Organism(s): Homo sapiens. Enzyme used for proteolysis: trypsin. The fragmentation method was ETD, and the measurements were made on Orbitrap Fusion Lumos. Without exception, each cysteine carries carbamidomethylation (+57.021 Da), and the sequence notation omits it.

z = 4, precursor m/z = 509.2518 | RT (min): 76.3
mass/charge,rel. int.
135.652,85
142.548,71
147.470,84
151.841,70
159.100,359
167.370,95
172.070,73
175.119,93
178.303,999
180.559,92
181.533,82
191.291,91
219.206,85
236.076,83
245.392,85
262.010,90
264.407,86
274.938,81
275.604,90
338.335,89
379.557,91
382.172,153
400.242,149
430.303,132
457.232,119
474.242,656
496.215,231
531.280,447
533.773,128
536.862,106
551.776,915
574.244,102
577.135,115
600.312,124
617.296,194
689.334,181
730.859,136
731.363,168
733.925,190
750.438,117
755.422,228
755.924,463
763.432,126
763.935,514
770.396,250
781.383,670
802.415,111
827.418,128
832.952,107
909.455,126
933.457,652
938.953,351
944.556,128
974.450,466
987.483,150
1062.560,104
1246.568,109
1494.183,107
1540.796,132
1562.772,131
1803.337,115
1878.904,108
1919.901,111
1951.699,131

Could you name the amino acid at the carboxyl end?
Arginine [R].

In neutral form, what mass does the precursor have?
From (m/z − 1.00728) × 4 we get 2032.978 Da.

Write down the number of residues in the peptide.
17 residues in total.

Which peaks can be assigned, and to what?
y1	175.119
z1	159.100
z4	474.242
z6	689.334
z7	802.415
z8	933.457
z9(2+)	531.280
z13(2+)	770.396
z14(2+)	827.418
c3	382.172
c4	496.215
c8	974.450
c9(2+)	551.776
c10(2+)	617.296
c12(2+)	730.859
c13(2+)	781.383
c16(2+)	938.953
z9+H	1062.560
z13+H	1540.796
c12(2+) 13C	731.363

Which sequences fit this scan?
SNYNLPMHKMINTDLSR
Reliability: very strong

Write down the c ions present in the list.
c3, c4, c8, c9, c10, c12, c13 and c16.

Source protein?
Large ribosomal subunit protein uL4 (RPL4, P36578), residues 275 to 291.